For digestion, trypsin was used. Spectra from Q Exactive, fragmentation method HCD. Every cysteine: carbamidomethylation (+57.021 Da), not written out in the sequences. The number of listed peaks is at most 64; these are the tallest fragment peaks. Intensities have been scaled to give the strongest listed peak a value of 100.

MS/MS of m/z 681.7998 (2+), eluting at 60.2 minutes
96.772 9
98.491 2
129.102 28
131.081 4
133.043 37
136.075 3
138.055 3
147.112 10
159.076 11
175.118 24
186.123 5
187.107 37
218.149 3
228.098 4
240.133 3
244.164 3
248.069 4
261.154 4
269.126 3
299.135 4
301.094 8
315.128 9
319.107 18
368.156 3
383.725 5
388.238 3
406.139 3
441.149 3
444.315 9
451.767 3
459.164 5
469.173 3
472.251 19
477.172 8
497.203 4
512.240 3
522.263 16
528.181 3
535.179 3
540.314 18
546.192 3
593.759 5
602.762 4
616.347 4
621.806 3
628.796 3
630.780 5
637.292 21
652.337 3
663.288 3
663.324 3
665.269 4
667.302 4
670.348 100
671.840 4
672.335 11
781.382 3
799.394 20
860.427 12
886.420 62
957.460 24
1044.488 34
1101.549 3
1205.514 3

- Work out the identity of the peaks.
  131.081: a2, 133.043: imm. C(cam), 159.076: b2, 175.118: y1, 248.069: int CS, 301.094: b3-18, 319.107: b3, 406.139: b4, 459.164: b5-18, 472.251: y4, 477.172: b5, 546.192: b6-18, 593.759: y11-18^2, 602.762: y11^2, 652.337: y6-18, 670.348: y6, 781.382: y7-18, 799.394: y7, 886.420: y8, 957.460: y9, 1044.488: y10

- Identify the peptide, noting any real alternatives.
  SACSASEPTPAER 99%

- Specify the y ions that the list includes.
  y1, y4, y6, y7, y8, y9, y10 and y11.

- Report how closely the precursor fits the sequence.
  The m/z should be 681.8013 in theory, so the error is -2.3 ppm.

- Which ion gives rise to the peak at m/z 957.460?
  Peak at m/z 957.460, assigned y9: the last 9 residues (ASEPTPAER), charge 1+.